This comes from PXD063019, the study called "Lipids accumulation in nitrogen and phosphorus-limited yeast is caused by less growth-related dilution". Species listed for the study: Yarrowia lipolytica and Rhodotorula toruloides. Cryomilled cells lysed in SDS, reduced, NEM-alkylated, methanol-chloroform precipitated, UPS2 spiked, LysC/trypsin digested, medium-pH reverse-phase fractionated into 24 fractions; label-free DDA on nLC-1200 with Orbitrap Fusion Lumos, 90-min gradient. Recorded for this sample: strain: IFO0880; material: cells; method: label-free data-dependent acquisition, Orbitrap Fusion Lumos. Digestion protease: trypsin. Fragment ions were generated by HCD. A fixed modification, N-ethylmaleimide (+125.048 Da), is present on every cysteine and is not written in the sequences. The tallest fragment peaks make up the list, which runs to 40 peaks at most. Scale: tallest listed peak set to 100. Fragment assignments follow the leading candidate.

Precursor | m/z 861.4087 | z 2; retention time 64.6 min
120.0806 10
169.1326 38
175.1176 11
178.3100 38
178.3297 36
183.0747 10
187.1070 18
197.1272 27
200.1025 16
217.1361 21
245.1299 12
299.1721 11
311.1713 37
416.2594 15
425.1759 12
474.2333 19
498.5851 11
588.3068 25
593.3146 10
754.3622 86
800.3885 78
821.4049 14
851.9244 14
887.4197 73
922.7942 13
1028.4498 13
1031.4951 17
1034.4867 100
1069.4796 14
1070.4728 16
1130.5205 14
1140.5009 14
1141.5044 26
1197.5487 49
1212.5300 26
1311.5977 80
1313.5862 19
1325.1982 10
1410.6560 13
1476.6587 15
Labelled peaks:
  120.0806 imm(F)
  169.1326 int VP-CO
  175.1176 y1+
  187.1070 a2+
  197.1272 int VP
  311.1713 int PVN
  416.2594 y3+
  474.2333 int PVNY
  588.3068 y5+
  754.3622 y13++
  800.3885 y7+
  887.4197 y8+
  1034.4867 y9+
  1197.5487 y10+
  1311.5977 y11+
  1410.6560 y12+
Proposed peptides:
1) DVPVNYFSPDGDLQR (prob. 0.99)
PTMs: none
Precursor neutral mass: 1720.803 Da
Stretches of unproven order: D1-V2, P9-D10, G11-D12, L13-Q14